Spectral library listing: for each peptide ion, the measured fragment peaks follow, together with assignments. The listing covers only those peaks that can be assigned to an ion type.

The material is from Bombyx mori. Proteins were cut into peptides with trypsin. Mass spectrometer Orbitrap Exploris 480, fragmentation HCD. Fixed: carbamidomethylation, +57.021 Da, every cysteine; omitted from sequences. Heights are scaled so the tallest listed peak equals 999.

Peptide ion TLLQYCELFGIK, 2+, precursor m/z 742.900
171.115,45 "GI internal"
187.145,999 "a2"
197.130,49 "b2-H2O"
199.182,65 "LL-CO internal"
215.140,659 "b2"
225.124,51 "EL-H2O internal"
227.176,61 "LL internal"
233.166,175 "LF-CO internal"
242.151,194 "LQ internal"
243.133,23 "EL internal"
260.199,43 "y2"
261.161,188 "LF internal"
264.136,26 "QY-CO internal"
290.082,41 "CE internal"
292.132,23 "QY internal"
317.221,130 "y3"
318.183,41 "LFG internal"
324.102,23 "YC internal"
328.226,74 "b3"
403.167,58 "CEL internal"
431.268,26 "LFGI internal"
456.283,23 "b4"
464.290,166 "y4"
566.234,30 "YCEL internal"
570.281,73 "y9-H2O 2+"
577.378,86 "y5"
706.420,90 "y6"
866.447,202 "y7"
1011.494,29 "y8-H2O"
1029.516,458 "y8"
1140.549,177 "y9-NH3"
1157.572,203 "y9"
1270.655,159 "y10"
P(correct): 0.99

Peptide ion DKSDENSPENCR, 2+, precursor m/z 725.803
175.120,157 "y1"
226.120,650 "b2-H2O"
244.130,381 "b2"
313.152,168 "b3-H2O"
331.163,186 "b3"
446.192,141 "b4"
449.195,211 "y3"
675.292,999 "y5"
717.287,148 "prec-NH3 2+"
762.327,544 "y6"
876.380,535 "y7"
1005.403,476 "y8"
1120.444,583 "y9"
1207.472,924 "y10"
P(correct): 0.99

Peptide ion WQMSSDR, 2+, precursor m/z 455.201
101.072,89 "imm Q"
112.088,73 "imm R-NH3"
158.094,78 "y1-NH3"
159.093,999 "imm W"
175.120,465 "y1"
298.121,164 "b2-NH3"
315.145,78 "b2"
464.212,255 "y4"
595.254,749 "y5"
706.287,575 "y6-NH3"
723.312,328 "y6"
P(correct): 0.98

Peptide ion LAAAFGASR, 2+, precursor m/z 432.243
101.072,33 "GA-CO internal"
112.088,40 "imm R-NH3"
115.087,139 "AA-CO internal"
120.082,262 "imm F"
129.066,13 "GA internal"
143.082,143 "AA internal"
157.135,687 "a2"
158.093,71 "y1-NH3"
175.120,227 "y1"
185.130,771 "b2"
191.119,77 "AF-CO internal"
205.098,26 "FG internal"
214.120,64 "AAA internal"
219.115,42 "AF internal"
245.127,90 "y2-NH3"
256.167,300 "b3"
262.152,32 "y2"
269.147,36 "y5 2+"
290.151,18 "AAF internal"
299.209,34 "a4"
316.166,33 "y3-NH3"
327.206,29 "b4"
333.193,77 "y3"
347.172,45 "AAFG internal"
373.186,64 "y4-NH3"
390.213,454 "y4"
519.273,17 "y5-H2O"
520.254,56 "y5-NH3"
537.281,612 "y5"
591.295,24 "y6-NH3"
608.319,439 "y6"
661.348,28 "y7-H2O"
662.333,31 "y7-NH3"
679.357,999 "y7"
750.394,508 "y8"
P(correct): 0.99

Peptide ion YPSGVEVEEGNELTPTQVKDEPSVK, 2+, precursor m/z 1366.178
233.130,135 "a2"
242.116,57 "PSG internal"
246.183,38 "y2"
261.125,94 "b2"
327.167,36 "PTQ internal"
341.184,184 "PSGV internal"
348.158,48 "b3"
405.179,73 "b4"
412.257,44 "y4-H2O"
426.238,58 "PTQV internal"
430.269,762 "y4"
470.228,202 "KDEP internal"
476.254,219 "a5"
504.249,176 "b5"
541.302,190 "y5-H2O"
559.313,310 "y5"
569.297,198 "PSGVEV internal"
605.298,75 "a6"
615.281,76 "b6-H2O"
633.292,301 "b6"
656.332,50 "y6-H2O"
669.364,40 "PTQVKD internal"
674.341,238 "y6"
704.368,125 "a7"
732.361,243 "b7"
802.435,349 "y7"
833.409,45 "a8"
861.406,205 "b8"
901.508,162 "y8"
962.454,33 "a9"
972.443,37 "b9-H2O"
990.448,175 "b9"
1012.547,66 "y9-NH3"
1029.569,65 "y9"
1047.473,46 "b10"
1114.556,35 "y20 2+"
1130.609,37 "y10"
1161.514,64 "b11"
1183.609,52 "y22-H2O 2+"
1192.608,66 "y22 2+"
1209.662,70 "y11-H2O"
1210.646,44 "y11-NH3"
1227.666,999 "y11"
1236.116,50 "y23 2+"
1272.552,33 "b12-H2O"
1273.541,36 "b12-NH3"
1284.652,133 "y24 2+"
1290.553,125 "b12"
1310.703,38 "y12-H2O"
1328.716,377 "y12"
1357.180,152 "prec-H2O 2+"
1357.677,334 "prec-NH3 2+"
1386.630,33 "b13-NH3"
1403.644,99 "b13"
1441.791,206 "y13"
1486.683,124 "b14-H2O"
1504.694,147 "b14"
1570.834,122 "y14"
1684.882,79 "y15"
1741.918,273 "y16"
1852.949,35 "y17-H2O"
1853.931,52 "y17-NH3"
1870.955,191 "y17"
1982.001,50 "y18-H2O"
2000.001,235 "y18"
2099.071,119 "y19"
2173.057,94 "b20"
2228.118,118 "y20"
2302.092,133 "b21"
P(correct): 0.99